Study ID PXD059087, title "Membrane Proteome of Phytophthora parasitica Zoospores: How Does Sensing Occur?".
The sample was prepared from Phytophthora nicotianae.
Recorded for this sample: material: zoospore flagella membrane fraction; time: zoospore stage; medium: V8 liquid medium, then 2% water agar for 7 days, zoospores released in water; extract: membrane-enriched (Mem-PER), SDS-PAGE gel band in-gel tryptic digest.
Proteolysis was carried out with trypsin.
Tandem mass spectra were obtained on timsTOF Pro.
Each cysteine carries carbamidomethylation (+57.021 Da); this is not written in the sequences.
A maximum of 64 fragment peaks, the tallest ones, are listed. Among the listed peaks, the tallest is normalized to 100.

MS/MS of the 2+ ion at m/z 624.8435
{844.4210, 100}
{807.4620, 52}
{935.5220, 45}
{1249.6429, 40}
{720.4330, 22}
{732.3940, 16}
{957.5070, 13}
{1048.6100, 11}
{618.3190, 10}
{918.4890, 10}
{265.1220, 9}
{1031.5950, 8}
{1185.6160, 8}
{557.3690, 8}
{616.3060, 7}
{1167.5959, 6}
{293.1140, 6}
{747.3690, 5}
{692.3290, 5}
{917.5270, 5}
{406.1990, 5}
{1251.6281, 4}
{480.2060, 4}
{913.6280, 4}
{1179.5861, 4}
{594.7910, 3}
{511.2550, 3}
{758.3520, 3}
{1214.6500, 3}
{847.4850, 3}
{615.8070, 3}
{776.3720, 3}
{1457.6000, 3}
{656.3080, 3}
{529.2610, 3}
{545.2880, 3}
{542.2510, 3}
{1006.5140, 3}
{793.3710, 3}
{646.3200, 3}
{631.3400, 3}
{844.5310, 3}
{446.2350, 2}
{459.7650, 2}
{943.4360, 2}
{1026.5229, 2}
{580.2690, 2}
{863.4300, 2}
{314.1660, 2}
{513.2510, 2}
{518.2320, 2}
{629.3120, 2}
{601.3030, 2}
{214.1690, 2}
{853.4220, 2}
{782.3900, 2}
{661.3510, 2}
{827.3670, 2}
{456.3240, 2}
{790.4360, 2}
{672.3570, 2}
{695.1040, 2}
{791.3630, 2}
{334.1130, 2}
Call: EAIQSYTPIVK
Chance of being right: 99%
Elemental formula: C57H93N13O18; Monoisotopic mass: 1247.6762 Da; Mass error: -3.0 ppm; Bonds covered: 6 of 10; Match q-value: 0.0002; Precursor neutral mass: 1247.672 Da; Order taken from the database: E1-A2, P8-K11
Peak assignments: y4+ at 456.32 | b5-H2O+ at 511.26 | b5+ at 529.26 | y5+ at 557.37 | b6+ at 692.33 | y6+ at 720.43 | y7-NH3+ at 790.44 | b7+ at 793.37 | y7+ at 807.46 | y8-H2O+ at 917.53 | y8-NH3+ at 918.49 | y8+ at 935.52 | y9-NH3+ at 1031.60 | y9+ at 1048.61